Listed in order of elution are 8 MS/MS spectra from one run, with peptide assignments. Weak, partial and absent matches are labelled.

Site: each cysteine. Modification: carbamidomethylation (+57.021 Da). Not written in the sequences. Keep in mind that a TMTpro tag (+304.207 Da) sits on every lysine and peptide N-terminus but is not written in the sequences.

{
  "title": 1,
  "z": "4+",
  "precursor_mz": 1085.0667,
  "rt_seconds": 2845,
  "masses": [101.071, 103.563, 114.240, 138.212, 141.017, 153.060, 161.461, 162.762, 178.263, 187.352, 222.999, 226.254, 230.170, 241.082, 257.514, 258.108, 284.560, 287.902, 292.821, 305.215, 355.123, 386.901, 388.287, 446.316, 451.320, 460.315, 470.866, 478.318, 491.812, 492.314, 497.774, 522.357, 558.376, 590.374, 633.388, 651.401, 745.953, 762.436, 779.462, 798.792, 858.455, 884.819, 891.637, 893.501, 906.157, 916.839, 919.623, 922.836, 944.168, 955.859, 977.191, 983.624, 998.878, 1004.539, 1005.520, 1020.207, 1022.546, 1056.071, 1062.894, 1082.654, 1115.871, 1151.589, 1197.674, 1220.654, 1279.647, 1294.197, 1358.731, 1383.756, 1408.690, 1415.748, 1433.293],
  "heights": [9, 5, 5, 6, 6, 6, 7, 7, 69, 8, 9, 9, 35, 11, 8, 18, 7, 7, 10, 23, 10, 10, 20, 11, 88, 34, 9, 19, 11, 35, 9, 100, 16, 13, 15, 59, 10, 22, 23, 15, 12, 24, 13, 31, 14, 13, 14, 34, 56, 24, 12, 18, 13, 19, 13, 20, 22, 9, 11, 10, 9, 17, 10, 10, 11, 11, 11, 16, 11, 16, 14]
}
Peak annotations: 522.357 = y2, 451.320 = y1, 651.401 = y3, 944.168 = b17+++, 492.314 = b3++, 893.501 = y5, 779.462 = y4, 305.215 = cleaved tag, 762.436 = y4-NH3, 1022.546 = y6, 1020.207 = b19+++, 1004.539 = y6-H2O, 983.624 = b3, 258.108 = internal EQ, 1151.589 = y7, 1415.748 = b17++, 633.388 = y3-H2O, 919.623 = b3-CH4SO, 906.157 = b16+++, 590.374 = b5++, 1005.520 = y6-NH3, 977.191 = b18+++, 1358.731 = b16++, 1408.690 = y9, 1279.647 = y8, 1062.894 = b20+++, 1294.197 = b15++, 101.071 = immonium Q
Best hit: M[+15.9949]KVPVSGDVKEETEEENVEQEENQEAK, 99%
Chemical formula: C159[13C]28H306N38[15N]8O67S
Intensity explained: 54%
Backbone bonds with an ion: 14 of 26

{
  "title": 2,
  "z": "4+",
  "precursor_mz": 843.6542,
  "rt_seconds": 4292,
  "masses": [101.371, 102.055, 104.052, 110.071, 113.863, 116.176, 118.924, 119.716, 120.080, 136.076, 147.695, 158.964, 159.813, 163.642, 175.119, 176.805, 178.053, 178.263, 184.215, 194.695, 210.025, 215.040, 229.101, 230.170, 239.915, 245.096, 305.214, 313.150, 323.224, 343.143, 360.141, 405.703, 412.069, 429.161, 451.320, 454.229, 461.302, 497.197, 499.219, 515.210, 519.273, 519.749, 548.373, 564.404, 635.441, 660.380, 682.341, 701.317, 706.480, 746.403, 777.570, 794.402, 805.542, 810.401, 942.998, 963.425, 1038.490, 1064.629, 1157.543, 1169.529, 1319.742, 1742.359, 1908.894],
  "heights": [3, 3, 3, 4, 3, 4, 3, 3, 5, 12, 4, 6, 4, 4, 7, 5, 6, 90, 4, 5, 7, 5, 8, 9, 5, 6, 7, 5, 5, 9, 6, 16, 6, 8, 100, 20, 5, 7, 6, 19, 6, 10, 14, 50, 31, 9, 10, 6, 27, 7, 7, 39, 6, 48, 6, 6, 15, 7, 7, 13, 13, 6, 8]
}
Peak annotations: 451.320 = y1, 564.404 = y2, 810.401 = b4, 635.441 = y3, 706.480 = y4, 515.210 = internal PSAGSD, 1038.490 = b6, 1319.742 = y11, 1169.529 = b7, 136.076 = immonium Y, 682.341 = b3, 660.380 = y11++, 229.101 = internal PM, 1064.629 = y8, 305.214 = cleaved tag, 746.403 = b4-CH4SO, 360.141 = internal PMM, 805.542 = y5, 313.150 = internal PSAG, 102.055 = immonium E, 104.052 = immonium M
Best hit: M[+15.9949]TEQPMMCAYCVTEPSAGSDVAAIK, 90%
Chemical formula: C129[13C]14H233N31[15N]4O47S5
Intensity explained: 51%
Backbone bonds with an ion: 11 of 24

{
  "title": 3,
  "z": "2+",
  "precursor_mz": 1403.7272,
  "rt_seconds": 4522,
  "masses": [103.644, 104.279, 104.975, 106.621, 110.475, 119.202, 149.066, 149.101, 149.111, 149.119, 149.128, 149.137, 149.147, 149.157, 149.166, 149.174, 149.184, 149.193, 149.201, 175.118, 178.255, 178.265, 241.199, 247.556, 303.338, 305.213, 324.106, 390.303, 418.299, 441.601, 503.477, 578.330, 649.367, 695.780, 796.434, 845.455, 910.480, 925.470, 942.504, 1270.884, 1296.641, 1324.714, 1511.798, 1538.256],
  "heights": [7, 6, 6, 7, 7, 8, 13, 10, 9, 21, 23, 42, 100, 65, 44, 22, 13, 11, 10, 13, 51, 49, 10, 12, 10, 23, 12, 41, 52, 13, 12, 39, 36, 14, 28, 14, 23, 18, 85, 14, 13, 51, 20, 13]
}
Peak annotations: 942.504 = y9, 418.299 = b1, 1324.714 = y13, 390.303 = a1, 578.330 = b2, 649.367 = b3, 796.434 = b4, 910.480 = b5, 305.213 = cleaved tag, 925.470 = y9-NH3, 845.455 = y8, 1296.641 = b9, 175.118 = y1
Best hit: ICAFNTEGVGEPATIPGSVVAQER, 90%
Chemical formula: C115[13C]7H197N31[15N]2O40S
Intensity explained: 40%
Backbone bonds with an ion: 10 of 23

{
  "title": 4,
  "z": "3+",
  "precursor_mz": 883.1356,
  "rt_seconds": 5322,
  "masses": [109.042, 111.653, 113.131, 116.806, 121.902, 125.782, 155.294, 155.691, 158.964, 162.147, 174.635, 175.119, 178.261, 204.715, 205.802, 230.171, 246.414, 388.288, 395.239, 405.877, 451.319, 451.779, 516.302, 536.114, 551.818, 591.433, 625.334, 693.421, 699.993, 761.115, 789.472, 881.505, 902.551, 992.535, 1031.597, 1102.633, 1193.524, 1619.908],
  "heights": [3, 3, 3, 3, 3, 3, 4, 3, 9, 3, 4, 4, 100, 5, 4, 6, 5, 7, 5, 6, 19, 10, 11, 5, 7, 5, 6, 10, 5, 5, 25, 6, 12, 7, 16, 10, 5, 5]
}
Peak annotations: 789.472 = b4, 451.319 = y1, 1031.597 = b6, 902.551 = b5, 1102.633 = b7, 693.421 = y4, 992.535 = y7-H2O, 881.505 = y6
Best hit: ELLELEAM[+15.9949]SMAVESTGNAK, 70% or ELLELEAMSM[+15.9949]AVESTGNAK, 20%

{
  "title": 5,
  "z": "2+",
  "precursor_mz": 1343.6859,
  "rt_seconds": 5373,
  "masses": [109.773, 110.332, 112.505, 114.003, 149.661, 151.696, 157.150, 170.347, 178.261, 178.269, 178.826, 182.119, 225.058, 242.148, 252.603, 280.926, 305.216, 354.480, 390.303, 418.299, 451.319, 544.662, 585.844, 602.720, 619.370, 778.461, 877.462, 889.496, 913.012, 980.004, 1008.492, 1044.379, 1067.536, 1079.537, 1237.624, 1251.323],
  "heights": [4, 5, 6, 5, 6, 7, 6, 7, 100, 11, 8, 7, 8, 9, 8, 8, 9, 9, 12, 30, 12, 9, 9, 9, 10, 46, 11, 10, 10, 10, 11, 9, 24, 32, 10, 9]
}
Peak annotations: 778.461 = y4, 1079.537 = b8, 418.299 = b1, 1067.536 = y6, 390.303 = a1, 451.319 = y1, 1008.492 = b7, 877.462 = b6, 619.370 = b4, 889.496 = y5-H2O, 305.216 = cleaved tag
Best hit: IGGSEEMAWLQICEPTEK, 90%
Chemical formula: C105[13C]14H190N24[15N]4O37S2
Intensity explained: 42%
Backbone bonds with an ion: 8 of 17

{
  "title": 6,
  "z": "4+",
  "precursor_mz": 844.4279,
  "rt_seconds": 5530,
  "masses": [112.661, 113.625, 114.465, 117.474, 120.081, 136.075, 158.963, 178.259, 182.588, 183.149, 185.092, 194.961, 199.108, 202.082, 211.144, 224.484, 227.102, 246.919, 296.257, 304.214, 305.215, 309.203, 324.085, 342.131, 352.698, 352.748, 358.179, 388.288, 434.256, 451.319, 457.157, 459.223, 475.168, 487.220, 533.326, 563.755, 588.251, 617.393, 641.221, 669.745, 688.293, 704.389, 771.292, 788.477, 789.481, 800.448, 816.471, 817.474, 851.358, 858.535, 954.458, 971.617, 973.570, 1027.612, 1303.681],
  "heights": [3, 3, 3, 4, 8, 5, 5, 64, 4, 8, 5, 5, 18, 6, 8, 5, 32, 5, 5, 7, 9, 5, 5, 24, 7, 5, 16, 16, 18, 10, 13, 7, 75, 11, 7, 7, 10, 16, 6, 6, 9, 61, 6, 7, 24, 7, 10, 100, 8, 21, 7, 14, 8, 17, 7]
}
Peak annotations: 817.474 = b5, 475.168 = y4, 704.389 = b4, 227.102 = internal PE, 342.131 = internal PED, 789.481 = a5, 858.535 = internal PSKIQ, 434.256 = b1, 199.108 = internal PE-CO, 1027.612 = b7, 358.179 = internal PIM[+15.9949], 617.393 = internal PSK, 971.617 = internal PSKIQL, 457.157 = y4-H2O, 487.220 = internal PIM[+15.9949]E, 588.251 = y5, 305.215 = cleaved tag, 688.293 = internal PIM[+15.9949]ESN, 120.081 = immonium F, 183.149 = internal LP-CO, 211.144 = internal LP, 533.326 = b2, 1303.681 = b9, 800.448 = b5-NH3, 202.082 = internal SN, 136.075 = immonium Y, 185.092 = internal PS
Best hit: EVNGLPIM[+15.9949]ESNYFDPSKIQLPEDD, 90%
Chemical formula: C137[13C]14H234N30[15N]4O50S
Intensity explained: 70%
Backbone bonds with an ion: 8 of 23

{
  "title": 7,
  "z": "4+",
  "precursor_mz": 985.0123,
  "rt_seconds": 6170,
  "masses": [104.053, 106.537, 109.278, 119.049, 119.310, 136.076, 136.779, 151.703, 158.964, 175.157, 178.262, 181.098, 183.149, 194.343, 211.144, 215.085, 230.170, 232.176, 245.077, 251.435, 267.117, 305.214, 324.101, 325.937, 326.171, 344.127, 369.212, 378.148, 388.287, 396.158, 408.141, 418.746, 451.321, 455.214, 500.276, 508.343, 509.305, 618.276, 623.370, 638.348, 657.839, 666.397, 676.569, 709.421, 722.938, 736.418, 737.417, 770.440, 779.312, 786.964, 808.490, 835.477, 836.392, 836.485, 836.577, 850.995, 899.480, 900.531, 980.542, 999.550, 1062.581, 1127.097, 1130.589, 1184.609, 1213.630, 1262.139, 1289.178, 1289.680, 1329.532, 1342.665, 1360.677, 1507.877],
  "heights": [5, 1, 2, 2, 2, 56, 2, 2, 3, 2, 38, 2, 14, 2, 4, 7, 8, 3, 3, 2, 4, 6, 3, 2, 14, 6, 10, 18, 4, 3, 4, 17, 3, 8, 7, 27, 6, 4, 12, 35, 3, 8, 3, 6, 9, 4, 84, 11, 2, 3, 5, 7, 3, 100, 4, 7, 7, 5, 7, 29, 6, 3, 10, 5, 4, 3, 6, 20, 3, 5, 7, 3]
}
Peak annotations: 836.485 = b5, 737.417 = b4, 136.076 = immonium Y, 638.348 = b3, 999.550 = b6, 508.343 = y2, 378.148 = internal YMT-H2O, 326.171 = internal PID, 183.149 = internal PI-CO, 623.370 = y3, 770.440 = y4, 1130.589 = b7, 722.938 = y7++, 455.214 = internal EPID, 666.397 = y6++, 899.480 = y5, 980.542 = y11++, 1360.677 = b9, 850.995 = y9++, 1289.178 = y16++, 305.214 = cleaved tag, 509.305 = b2, 709.421 = a4, 808.490 = a5, 1342.665 = b9-H2O, 104.053 = immonium M, 900.531 = y10++, 1213.630 = b8-H2O, 618.276 = internal PIDEY, 211.144 = internal PI, 408.141 = internal DEY, 245.077 = internal DE, 451.321 = y1, 786.964 = y8++, 324.101 = internal YC, 396.158 = internal YMT
Best hit: GFEVVYMTEPIDEYCVQQLKEFDGK, 99%
Chemical formula: C160[13C]21H277N33[15N]6O53S2
Intensity explained: 73%
Backbone bonds with an ion: 18 of 24

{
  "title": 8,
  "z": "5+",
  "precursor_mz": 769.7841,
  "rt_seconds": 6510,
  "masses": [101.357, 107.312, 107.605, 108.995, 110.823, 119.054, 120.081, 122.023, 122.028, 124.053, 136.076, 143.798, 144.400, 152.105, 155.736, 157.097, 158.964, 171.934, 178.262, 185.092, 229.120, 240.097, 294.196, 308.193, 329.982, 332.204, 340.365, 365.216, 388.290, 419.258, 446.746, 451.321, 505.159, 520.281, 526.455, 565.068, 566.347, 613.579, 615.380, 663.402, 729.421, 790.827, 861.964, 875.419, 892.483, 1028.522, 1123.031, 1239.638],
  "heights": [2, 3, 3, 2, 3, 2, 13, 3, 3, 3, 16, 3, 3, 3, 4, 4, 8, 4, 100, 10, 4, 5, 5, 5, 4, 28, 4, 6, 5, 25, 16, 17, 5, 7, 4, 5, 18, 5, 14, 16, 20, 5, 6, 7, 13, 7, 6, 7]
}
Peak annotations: 332.204 = y3++, 419.258 = b1, 729.421 = b4, 566.347 = y2, 451.321 = y1, 136.076 = immonium Y, 663.402 = y3, 615.380 = b3, 120.081 = immonium F, 892.483 = b5, 185.092 = internal PS, 1239.638 = b8, 365.216 = internal PPGI, 229.120 = internal EV, 157.097 = internal PS-CO
Best hit: NPVNYFAEVEQMAFDPSNM[+15.9949]PPGIEPSPDK, 50% or NPVNYFAEVEQM[+15.9949]AFDPSNMPPGIEPSPDK, 40%

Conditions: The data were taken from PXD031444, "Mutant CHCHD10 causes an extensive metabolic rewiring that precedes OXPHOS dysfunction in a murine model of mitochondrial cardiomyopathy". Biological source: Mus musculus. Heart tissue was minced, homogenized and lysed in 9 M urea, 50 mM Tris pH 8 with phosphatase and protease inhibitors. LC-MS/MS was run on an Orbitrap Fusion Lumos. Conditions of this sample: material: heart. The enzyme used for digestion was trypsin. Instrument: Orbitrap Fusion Lumos (fragmentation by HCD).